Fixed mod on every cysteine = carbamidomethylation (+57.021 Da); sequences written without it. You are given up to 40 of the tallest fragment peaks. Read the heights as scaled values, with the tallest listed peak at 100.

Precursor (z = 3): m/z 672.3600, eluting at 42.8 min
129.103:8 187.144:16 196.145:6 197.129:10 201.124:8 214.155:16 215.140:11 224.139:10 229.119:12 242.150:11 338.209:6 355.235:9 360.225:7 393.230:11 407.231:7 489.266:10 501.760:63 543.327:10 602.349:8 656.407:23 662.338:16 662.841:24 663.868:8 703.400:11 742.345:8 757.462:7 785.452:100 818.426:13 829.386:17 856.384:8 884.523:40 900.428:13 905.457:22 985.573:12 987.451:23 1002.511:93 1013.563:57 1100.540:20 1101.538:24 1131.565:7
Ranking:
1. [Acetyl]-GKTITLEVEPSDTIENVK: 99%
Modifications: acetylation on the N-terminus; Chemical formula: C87H147N21O33; Calculated monoisotopic mass: 2014.0470 Da; Error: +5.5 ppm; Explained intensity: 67%; Backbone bonds with an ion: 10 of 17; Observed mass: 2014.058 Da; Residues whose order the peaks leave open: G1-L6, N16-K18
Peak assignments:
mz,ion
360.225,y3
489.266,y4
602.349,y5
703.400,y6
818.426,y7
905.457,y8
1002.511,y9
501.760,y9 2+
1131.565,y10
656.407,b6
785.452,b7
393.230,b7 2+
884.523,b8
1013.563,b9
129.103,y1-H2O
187.144,int. TI-CO
197.129,int. TI-H2O
201.124,int. EV-CO
215.140,int. TI
229.119,int. EV

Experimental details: This sample is of Homo sapiens origin. Spectra were acquired by HCD fragmentation.